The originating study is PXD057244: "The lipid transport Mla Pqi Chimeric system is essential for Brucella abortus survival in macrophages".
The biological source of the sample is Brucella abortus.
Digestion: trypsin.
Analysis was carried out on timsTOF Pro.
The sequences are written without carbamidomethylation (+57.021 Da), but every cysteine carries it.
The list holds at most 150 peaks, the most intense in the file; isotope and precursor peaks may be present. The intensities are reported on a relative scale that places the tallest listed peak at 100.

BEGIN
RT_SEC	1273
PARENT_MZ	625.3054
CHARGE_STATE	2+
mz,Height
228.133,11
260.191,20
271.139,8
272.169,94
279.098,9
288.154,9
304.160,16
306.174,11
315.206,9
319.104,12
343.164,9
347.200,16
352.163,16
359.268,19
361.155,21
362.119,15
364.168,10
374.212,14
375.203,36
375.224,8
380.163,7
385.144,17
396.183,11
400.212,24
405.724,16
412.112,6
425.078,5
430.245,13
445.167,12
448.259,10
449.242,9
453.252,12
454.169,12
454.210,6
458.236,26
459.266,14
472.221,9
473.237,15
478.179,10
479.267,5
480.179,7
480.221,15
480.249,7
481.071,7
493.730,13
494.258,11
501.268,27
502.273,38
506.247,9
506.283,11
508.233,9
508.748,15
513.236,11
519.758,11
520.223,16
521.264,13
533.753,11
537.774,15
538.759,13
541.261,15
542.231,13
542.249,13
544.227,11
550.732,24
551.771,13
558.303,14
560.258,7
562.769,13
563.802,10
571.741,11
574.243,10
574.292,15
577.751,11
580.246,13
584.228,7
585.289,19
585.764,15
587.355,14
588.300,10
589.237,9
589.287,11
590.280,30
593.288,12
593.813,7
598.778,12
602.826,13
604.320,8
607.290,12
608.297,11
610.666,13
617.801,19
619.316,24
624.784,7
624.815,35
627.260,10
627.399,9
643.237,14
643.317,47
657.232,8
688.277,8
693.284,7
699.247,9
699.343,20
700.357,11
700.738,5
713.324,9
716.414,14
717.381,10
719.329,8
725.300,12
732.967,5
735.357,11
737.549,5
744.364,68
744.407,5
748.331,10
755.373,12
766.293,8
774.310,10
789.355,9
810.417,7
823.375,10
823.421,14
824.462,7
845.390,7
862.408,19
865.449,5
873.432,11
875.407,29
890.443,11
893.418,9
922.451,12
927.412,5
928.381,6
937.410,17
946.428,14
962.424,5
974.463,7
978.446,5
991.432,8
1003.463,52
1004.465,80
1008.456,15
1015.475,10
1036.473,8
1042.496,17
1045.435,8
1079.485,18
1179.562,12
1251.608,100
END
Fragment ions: 228.133: internal VGA, 272.169: y_2, 361.155: internal GAMT, 364.168: y_7-NH3(2+), 375.203: b_4, 458.236: y_4, 506.247: b_5, 551.771: y_11(2+), 589.287: b_6-H2O, 607.290: b_6, 643.317: y_6, 744.364: y_7, 845.390: b_9-H2O, 875.407: y_8, 978.446: b_10, 1003.463: y_10
Possible peptides:
1. FVGAMTGQADPR [99%]
Modified residues: none
Molecular formula: C53H84N16O17S
Share of listed intensity explained: 20%
Cleavages seen: 7 of 11
Protein: Dihydropteroate synthase (folP, Q57DA1)
Position in protein: 222-233
Protein's organism: Brucella abortus
Measured neutral mass: 1248.596 Da
Residues the ladder does not order: G3-A4, G7-Q8, A9-D10, P11-R12
Probably mixed in: AVAAGM[+15.9949]NPM[+15.9949]DLK, charge 2, m/z 625.30; its peaks: 375.224: y_3, 619.316: y_5, 937.410: y_8, 1008.456: y_9, 1079.485: y_10